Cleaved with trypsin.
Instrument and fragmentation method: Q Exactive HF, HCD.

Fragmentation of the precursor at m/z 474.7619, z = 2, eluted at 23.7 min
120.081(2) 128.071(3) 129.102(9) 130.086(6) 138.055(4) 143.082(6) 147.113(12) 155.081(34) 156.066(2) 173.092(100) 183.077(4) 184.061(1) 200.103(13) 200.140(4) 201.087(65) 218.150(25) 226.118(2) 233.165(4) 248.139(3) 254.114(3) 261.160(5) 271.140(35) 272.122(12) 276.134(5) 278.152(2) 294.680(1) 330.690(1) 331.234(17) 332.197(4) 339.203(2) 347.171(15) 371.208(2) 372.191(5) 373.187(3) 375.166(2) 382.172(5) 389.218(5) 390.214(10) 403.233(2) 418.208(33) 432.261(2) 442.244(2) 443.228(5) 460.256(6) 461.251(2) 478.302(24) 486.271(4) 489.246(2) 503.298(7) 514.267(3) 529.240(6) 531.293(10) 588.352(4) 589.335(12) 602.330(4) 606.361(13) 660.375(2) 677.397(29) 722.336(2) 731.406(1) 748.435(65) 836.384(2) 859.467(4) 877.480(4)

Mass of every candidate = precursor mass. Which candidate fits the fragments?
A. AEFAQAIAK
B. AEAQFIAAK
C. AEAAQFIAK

C fits best.

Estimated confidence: 99%
Marked peaks:
* 120.081 = imm F
* 129.102 = y1-H2O
* 130.086 = y1-NH3
* 143.082 = int. AA
* 147.113 = y1
* 173.092 = a2
* 183.077 = b2-H2O
* 200.103 = int. AQ
* 200.140 = y2-H2O
* 201.087 = b2
* 218.150 = y2
* 233.165 = int. FI-CO
* 248.139 = int. QF-CO
* 254.114 = b3-H2O
* 261.160 = int. FI
* 271.140 = int. AAQ
* 272.122 = b3
* 276.134 = int. QF
* 330.690 = y6-NH3++
* 331.234 = y3
* 332.197 = int. FIA
* 339.203 = y6++
* 347.171 = int. AQF
* 389.218 = int. QFI
* 418.208 = int. AAQF
* 460.256 = int. AQFI
* 478.302 = y4
* 589.335 = y5-NH3
* 606.361 = y5
* 660.375 = y6-NH3
* 677.397 = y6
* 731.406 = y7-NH3
* 748.435 = y7
* 859.467 = y8-H2O
* 877.480 = y8